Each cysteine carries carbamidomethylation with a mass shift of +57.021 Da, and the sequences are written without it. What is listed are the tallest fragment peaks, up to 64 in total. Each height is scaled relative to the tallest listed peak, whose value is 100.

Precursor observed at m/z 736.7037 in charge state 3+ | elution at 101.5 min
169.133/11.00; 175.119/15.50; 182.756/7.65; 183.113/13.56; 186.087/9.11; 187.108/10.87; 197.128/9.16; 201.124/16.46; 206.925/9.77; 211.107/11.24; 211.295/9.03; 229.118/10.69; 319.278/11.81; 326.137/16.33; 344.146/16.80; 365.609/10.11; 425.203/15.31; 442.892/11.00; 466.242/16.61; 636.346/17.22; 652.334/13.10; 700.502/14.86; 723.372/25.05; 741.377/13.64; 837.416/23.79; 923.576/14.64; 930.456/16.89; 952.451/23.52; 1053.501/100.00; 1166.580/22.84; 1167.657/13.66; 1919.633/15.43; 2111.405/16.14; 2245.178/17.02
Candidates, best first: {"EVDVLGGAMGIITDNSGLQYR": "confident"}
Theoretical neutral mass: 2207.0892 Da; Error: +0.0 ppm; Cleavages seen: 11 of 20; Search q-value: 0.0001; Source protein: tRNA uridine 5-carboxymethylaminomethyl modification enzyme MnmG (mnmG, A0ABD7CBE2); Residues: 60-80; Organism: Helicobacter pylori; Measured neutral mass: 2207.089 Da
What each peak is:
| m/z | ion |
|---|---|
| 175.119 | y1 |
| 186.087 | GGA internal |
| 201.124 | a2 |
| 211.107 | b2-H2O |
| 229.118 | b2 |
| 326.137 | b3-H2O |
| 344.146 | b3 |
| 425.203 | b4-H2O |
| 466.242 | y3 |
| 636.346 | y5 |
| 652.334 | b7-H2O |
| 723.372 | y6 |
| 741.377 | b8 |
| 837.416 | y7 |
| 952.451 | y8 |
| 1053.501 | y9 |
| 1166.580 | y10 |

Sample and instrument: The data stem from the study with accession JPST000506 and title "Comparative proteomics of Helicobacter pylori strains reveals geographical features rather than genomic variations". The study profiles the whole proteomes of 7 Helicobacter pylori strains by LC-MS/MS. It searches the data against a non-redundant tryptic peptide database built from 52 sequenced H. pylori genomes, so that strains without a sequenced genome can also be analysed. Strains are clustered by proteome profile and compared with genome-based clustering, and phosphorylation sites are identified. Sample details: organism: Helicobacter pylori. The digesting enzyme was trypsin.